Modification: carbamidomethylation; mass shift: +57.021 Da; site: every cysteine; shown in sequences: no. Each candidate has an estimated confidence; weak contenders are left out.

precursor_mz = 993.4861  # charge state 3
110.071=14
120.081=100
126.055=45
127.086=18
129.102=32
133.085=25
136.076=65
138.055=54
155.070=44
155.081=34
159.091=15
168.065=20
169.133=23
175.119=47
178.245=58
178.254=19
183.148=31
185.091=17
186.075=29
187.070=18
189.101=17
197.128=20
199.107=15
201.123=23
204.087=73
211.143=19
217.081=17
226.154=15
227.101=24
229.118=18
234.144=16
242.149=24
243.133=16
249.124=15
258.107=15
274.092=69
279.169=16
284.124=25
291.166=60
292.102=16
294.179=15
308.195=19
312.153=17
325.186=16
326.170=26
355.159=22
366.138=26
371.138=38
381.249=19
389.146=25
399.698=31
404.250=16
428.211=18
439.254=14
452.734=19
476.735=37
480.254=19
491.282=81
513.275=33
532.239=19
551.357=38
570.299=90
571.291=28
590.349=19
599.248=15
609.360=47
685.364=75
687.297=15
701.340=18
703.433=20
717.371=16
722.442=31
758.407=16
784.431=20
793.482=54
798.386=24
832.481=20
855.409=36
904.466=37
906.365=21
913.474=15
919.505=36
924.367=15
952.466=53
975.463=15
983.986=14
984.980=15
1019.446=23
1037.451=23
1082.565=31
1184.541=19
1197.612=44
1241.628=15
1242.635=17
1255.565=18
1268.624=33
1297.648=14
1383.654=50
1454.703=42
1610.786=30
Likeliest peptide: EMQLDGYSIFAIGVADADYSELVSIGSK
Chance of being right: 0.99
Monoisotopic mass: 2977.4267 Da
Error: +3.3 ppm
Explained intensity: 32%
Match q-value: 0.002
From protein: Collagen alpha-1(XIV) chain (COL14A1, Q05707)
Organism: Homo sapiens
Neutral mass: 2977.436 Da
Fragment ions:
120.081,imm. F
491.282,y5
136.076,imm. Y
291.166,y3
1383.654,y13
1197.612,y11
1454.703,y14
371.138,b3-18
919.505,y9
1268.624,y12
129.102,y1-18
1082.565,y10
1610.786,y16
389.146,b3
242.149,int. AIG
1019.446,b9-18
1037.451,b9
906.365,b8-18
703.433,y7
832.481,y8
590.349,y6
1184.541,b10
1255.565,b11
404.250,y4
234.144,y2
258.107,int. ADA
924.367,b8
599.248,b5-18

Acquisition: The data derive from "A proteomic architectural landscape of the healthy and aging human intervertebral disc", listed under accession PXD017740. organism=Homo sapiens. Recorded for this sample: material: intervertebral disc; extract: 4M guanidine hydrochloride extract, tryptic peptides; fraction: high pH reversed-phase fraction 2. The digest was prepared with trypsin. Instrument: Orbitrap Fusion Lumos, HCD.